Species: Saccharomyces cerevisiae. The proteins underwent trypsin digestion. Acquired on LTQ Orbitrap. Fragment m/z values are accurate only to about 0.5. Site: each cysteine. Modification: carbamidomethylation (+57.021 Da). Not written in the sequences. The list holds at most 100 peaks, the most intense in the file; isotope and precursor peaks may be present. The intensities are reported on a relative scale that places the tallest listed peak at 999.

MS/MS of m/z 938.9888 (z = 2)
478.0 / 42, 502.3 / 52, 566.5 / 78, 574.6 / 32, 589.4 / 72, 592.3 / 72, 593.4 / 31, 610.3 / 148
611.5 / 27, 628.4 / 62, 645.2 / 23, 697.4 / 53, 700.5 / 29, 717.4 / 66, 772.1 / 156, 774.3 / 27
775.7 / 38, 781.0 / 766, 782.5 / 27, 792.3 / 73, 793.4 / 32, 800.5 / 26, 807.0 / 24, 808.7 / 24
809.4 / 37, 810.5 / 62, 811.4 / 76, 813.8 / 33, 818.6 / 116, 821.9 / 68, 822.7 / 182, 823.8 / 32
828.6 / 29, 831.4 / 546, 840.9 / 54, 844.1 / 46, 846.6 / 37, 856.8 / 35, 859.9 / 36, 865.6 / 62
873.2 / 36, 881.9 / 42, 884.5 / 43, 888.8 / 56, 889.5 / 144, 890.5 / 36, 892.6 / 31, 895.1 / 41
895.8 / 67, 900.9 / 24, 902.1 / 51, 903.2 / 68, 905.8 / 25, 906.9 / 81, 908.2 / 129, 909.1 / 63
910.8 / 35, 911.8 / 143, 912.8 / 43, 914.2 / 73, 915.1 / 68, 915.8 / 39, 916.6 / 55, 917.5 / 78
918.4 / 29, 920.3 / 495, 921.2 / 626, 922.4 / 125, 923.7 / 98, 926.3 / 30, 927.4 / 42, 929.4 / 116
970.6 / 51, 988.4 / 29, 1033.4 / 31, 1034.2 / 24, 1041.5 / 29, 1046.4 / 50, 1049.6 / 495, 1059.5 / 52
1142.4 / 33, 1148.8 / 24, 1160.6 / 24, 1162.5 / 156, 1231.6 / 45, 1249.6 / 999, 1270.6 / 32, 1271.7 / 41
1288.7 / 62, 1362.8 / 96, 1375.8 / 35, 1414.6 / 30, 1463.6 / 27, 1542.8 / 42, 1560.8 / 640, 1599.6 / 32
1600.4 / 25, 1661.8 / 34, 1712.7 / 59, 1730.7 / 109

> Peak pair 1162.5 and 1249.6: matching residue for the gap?
The gap comes to 87.1. The residue that fits is serine (S), residue mass 87.0.

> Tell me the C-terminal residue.
The residue is lysine (K).

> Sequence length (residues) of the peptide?
Residues: 17.

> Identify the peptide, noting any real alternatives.
NTTPTISLCATQSELLK
Est. probability: 99%

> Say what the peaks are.
502.3: y4
589.4: y5
717.4: y6
818.6: y7
889.5: y8
1049.6: y9
1162.5: y10
1249.6: y11
1362.8: y12
1463.6: y13
1560.8: y14
781.0: y14 2+
1661.8: y15
831.4: y15 2+
628.4: b6
828.6: b8
988.4: b9
1059.5: b10
1160.6: b11
1288.7: b12
1375.8: b13
1730.7: b16
1231.6: y11-H2O
1542.8: y14-H2O
772.1: y14-H2O 2+
822.7: y15-H2O 2+
610.3: b6-H2O
697.4: b7-H2O
810.5: b8-H2O
811.4: b8-NH3
1041.5: b10-H2O
1142.4: b11-H2O
1270.6: b12-H2O
1271.7: b12-NH3
611.5: b6-H2O isotope
890.5: y8 isotope

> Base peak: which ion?
The ion at m/z 1249.6 is y11, corresponding to the last 11 residues (SLCATQSELLK), charge 1+.